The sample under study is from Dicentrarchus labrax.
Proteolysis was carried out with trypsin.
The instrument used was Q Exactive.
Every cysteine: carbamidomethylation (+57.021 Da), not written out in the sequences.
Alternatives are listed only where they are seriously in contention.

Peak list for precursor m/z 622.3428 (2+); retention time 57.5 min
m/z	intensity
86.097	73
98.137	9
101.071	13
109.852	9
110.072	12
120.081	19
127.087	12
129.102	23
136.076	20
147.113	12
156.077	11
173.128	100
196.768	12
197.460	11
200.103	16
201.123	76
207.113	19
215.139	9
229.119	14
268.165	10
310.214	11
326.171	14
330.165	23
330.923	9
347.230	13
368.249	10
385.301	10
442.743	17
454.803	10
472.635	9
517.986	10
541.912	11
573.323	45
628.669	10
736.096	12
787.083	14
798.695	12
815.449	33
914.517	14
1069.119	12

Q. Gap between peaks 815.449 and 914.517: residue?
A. That is a gap of 99.068, so it matches valine (V) (residue mass 99.068).

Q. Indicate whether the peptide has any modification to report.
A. Modifications to report: none.

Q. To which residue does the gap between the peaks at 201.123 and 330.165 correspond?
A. The step is 129.042; glutamate (E) has residue mass 129.043 and matches it.

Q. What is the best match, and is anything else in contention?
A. {"TVEVLEPEVTK": 0.99}

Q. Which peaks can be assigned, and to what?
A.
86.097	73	L/I immonium
98.137	9	?
101.071	13	?
109.852	9	?
110.072	12	?
120.081	19	?
127.087	12	?
129.102	23	y1-H2O
136.076	20	?
147.113	12	y1
156.077	11	?
173.128	100	a2
196.768	12	?
197.460	11	?
200.103	16	?
201.123	76	b2
207.113	19	?
215.139	9	?
229.119	14	internal-VE
268.165	10	?
310.214	11	?
326.171	14	internal-PEV
330.165	23	b3
330.923	9	?
347.230	13	y3
368.249	10	?
385.301	10	?
442.743	17	?
454.803	10	?
472.635	9	?
517.986	10	?
541.912	11	?
573.323	45	y5
628.669	10	?
736.096	12	?
787.083	14	?
798.695	12	?
815.449	33	y7
914.517	14	y8
1069.119	12	?

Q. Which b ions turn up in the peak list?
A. b2 and b3.

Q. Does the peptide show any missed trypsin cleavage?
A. Missed cleavages: none.